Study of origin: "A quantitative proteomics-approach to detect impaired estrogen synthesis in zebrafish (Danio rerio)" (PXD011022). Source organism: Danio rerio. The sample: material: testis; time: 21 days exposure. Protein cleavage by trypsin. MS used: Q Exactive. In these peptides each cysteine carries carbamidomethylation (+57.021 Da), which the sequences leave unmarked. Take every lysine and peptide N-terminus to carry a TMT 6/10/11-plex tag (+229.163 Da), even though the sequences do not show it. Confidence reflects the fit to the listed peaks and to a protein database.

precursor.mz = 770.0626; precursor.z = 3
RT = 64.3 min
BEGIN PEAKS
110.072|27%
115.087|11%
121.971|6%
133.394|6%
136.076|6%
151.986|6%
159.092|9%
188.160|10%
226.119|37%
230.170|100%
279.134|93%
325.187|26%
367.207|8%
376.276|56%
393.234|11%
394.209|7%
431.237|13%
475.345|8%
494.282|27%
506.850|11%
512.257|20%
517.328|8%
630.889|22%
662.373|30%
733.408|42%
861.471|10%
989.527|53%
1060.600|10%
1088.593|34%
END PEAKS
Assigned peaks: y2 (279.134), b1 (393.234), b2 (494.282), b4 (662.373), b5 (733.408), b7 (861.471), b9 (989.527), b10 (1088.593), a10 (1060.600), internal PQ (226.119), internal VPQ (325.187), imm. Y (136.076), cleaved tag (230.170)
Best match: YTPAAAGAGVPQVCSASVIPY
Reliability: highly likely, 90%
Competing matches: nothing close
PTMs: only the fixed ones
Chemical formula: C101[13C]4H163N24[15N]O31S
Error: -4.9 ppm
Explained intensity: 68%
Bonds covered: 8 of 20
Neutral mass: 2307.166 Da
Residues whose order the peaks leave open: P3-A4, A6-G7, A8-G9, P11-I19, P20-Y21